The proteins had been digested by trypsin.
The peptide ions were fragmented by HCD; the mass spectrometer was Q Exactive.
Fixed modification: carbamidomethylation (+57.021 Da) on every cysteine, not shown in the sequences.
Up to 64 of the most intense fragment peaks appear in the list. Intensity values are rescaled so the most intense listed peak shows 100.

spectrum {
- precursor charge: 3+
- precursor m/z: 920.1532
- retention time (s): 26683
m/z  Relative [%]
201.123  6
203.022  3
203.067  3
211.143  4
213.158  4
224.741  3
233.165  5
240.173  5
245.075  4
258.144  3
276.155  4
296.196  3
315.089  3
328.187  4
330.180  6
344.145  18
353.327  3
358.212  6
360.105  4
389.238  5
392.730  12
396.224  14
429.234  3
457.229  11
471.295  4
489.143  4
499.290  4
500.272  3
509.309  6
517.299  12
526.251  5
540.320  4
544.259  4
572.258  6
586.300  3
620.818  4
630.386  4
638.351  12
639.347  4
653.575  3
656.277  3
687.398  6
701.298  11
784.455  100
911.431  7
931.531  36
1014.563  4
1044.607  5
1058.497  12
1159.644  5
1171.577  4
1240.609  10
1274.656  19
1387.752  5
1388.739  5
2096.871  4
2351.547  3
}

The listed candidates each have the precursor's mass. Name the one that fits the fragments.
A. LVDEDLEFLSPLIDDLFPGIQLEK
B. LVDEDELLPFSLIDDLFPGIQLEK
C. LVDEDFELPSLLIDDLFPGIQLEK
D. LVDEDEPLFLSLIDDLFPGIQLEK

D: LVDEDEPLFLSLIDDLFPGIQLEK. The b and y ion matches total 16 for A, 18 for B, 17 for C and 20 for D.

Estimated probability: 0.99
Annotated peaks: 276.16 (y2); 389.24 (y3); 517.30 (y4); 630.39 (y5); 687.40 (y6); 784.46 (y7); 392.73 (y7^2); 931.53 (y8); 1044.61 (y9); 1159.64 (y10); 1274.66 (y11); 1387.75 (y12); 213.16 (b2); 328.19 (b3); 457.23 (b4); 572.26 (b5); 701.30 (b6); 911.43 (b8); 1058.50 (b9); 1171.58 (b10); 258.14 (y2-H2O); 499.29 (y4-H2O); 500.27 (y4-NH3); 1240.61 (b11-H2O); 429.23 (a4); 544.26 (a5); 201.12 (int LS); 211.14 (int PL); 245.08 (int DE); 344.15 (int VDE); 358.21 (int PLF); 360.11 (int DED); 396.22 (int PGIQ); 471.30 (int PLFL); 489.14 (int DEDE); 509.31 (int PGIQL); 638.35 (int PGIQLE)